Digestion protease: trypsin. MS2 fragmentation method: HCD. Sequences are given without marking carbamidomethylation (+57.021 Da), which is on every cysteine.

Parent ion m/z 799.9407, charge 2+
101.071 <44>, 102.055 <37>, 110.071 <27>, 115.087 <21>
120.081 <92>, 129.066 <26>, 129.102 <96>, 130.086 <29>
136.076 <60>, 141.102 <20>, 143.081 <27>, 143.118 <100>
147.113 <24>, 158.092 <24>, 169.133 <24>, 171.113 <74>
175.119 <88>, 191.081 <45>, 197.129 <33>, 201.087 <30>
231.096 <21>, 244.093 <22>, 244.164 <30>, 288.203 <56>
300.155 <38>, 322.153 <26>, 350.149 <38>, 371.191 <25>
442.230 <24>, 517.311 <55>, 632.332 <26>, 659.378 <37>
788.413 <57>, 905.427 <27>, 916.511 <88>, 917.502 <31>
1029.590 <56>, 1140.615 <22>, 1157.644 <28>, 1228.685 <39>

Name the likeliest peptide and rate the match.
GLEAAQIKELEELR (0.99)

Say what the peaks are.
101.071 is imm. Q, 102.055 is imm. E, 115.087 is internal AA-28, 143.081 is internal AA, 143.118 is a2, 158.092 is y1-17, 171.113 is b2, 175.119 is y1, 201.087 is internal EA, 288.203 is y2, 300.155 is b3, 371.191 is b4, 442.230 is b5, 659.378 is y5, 788.413 is y6, 916.511 is y7, 1029.590 is y8, 1140.615 is y9-17, 1157.644 is y9, 1228.685 is y10

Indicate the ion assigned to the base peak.
The signal at m/z 143.118 corresponds to a2, namely the first 2 residues (GL), charge 1+, minus CO.